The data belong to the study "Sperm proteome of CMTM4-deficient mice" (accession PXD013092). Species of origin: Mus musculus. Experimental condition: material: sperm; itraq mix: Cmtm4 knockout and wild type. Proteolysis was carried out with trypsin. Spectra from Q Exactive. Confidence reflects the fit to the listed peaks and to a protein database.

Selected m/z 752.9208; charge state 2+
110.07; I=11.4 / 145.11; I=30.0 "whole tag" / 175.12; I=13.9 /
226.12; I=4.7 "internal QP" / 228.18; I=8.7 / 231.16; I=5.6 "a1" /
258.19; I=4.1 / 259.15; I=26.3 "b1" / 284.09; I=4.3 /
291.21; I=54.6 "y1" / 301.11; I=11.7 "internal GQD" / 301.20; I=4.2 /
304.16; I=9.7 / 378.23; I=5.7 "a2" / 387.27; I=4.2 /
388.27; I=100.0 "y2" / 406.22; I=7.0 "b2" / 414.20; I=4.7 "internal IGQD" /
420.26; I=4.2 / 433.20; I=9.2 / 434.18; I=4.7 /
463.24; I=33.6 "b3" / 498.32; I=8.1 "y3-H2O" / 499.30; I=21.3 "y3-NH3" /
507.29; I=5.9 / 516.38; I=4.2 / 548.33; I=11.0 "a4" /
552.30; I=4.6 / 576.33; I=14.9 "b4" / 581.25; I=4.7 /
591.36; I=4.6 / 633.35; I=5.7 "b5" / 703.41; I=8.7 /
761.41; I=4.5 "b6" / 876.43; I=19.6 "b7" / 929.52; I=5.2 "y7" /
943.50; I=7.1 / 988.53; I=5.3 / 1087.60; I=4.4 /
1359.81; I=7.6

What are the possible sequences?
#1 (itraq4)-NFGIGQDIQPK(itraq4) | confident

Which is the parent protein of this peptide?
Large ribosomal subunit protein eL8 (Rpl7a, P12970), residues 38 to 48.

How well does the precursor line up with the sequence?
The computed m/z is 752.9217; the error is therefore -1.2 ppm.

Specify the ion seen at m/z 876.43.
Peak m/z 876.43 -> b7: the first 7 residues (NFGIGQD), charge 1+.